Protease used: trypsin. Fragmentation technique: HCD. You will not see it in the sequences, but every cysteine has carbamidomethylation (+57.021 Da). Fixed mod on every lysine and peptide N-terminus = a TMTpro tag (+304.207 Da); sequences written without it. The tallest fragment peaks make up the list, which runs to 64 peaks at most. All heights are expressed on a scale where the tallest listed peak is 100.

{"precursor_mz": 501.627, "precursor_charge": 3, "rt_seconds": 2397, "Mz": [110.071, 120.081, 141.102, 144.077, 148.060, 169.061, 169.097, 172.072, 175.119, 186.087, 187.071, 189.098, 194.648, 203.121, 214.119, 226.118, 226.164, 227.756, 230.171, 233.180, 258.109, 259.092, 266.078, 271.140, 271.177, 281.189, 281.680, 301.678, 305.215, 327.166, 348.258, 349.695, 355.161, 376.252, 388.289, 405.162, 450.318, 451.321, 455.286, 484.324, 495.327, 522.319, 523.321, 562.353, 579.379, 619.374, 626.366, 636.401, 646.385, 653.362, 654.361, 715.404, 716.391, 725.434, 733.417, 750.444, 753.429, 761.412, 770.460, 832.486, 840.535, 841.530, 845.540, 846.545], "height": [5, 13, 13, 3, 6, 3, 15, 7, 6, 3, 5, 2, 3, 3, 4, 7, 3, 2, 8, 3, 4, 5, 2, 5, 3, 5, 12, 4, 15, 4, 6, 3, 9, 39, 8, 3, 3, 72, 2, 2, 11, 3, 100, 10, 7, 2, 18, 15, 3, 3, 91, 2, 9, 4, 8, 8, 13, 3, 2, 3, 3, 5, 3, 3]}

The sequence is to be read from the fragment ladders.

Precursor m/z 501.627 at 3+ works out to 1501.859 Da neutral mass.

y series, C-terminal end first, starting from the mass of water plus a proton (19.018):
y1 451.321: +432.303 = K(+304.21)
y2 579.379: +128.058 = Q
y3 636.401: +57.022 = G
y4 750.444: +114.043 = N
Delta (MH+ - last y): 752.42 = a gap, left open

b series, N-terminal end first, starting from the mass of a proton (1.007):
b1 376.252: +375.245 = A with the terminal +304.21
b2 523.321: +147.069 = F
b3 654.361: +131.040 = M
b4 753.429: +99.068 = V

matched_peptide = AFMVNGQK; calculated_mass = 1501.857 Da.

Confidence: 99%
Assigned peaks: immonium F 120.081, internal NG-CO 144.077, internal NG 172.072, internal GQ 186.087, internal VN 214.119, y1++ 226.164, internal VNG 271.140, y2-NH3++ 281.680, cleaved tag 305.215, a1 348.258, b1 376.252, y1 451.321, a2 495.327, b2 523.321, y2-NH3 562.353, y2 579.379, y3-NH3 619.374, a3 626.366, y3 636.401, b3 654.361, a4 725.434, y4-NH3 733.417, y4 750.444, b4 753.429, y5-NH3 832.486